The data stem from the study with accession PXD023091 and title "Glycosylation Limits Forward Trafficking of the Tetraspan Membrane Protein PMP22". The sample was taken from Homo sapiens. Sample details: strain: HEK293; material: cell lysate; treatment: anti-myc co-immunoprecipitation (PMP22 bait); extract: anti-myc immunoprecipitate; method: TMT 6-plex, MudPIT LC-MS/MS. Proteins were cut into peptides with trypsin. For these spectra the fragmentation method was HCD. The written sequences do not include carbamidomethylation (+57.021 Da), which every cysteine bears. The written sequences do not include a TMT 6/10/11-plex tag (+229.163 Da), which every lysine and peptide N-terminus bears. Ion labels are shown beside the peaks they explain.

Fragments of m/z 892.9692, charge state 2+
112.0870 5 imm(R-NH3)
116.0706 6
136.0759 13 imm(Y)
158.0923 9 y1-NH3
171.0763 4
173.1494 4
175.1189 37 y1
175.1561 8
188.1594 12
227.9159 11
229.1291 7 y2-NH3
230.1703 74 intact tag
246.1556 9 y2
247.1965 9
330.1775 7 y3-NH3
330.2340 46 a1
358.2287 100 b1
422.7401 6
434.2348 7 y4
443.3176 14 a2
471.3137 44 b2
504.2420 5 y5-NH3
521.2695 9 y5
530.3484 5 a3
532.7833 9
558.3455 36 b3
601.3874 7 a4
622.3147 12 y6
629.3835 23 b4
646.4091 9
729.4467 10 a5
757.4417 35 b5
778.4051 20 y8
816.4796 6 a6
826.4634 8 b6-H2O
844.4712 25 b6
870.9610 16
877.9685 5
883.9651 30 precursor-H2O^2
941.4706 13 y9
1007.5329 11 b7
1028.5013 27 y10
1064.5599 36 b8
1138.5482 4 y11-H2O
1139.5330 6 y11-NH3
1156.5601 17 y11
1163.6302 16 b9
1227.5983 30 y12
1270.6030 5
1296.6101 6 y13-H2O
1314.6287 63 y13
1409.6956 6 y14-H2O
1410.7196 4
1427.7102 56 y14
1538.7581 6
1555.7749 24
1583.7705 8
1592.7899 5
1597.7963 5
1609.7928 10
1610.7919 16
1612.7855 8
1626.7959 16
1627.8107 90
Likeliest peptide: QLSAQSYGVTSSTAR
ID confidence: 0.99
Mods: only the fixed ones
Precursor mass error: -1.6 ppm
Matched intensity: 75%
Taxon: Homo sapiens
Precursor neutral mass: 1783.924 Da
Residues the ladder does not order: S12-T13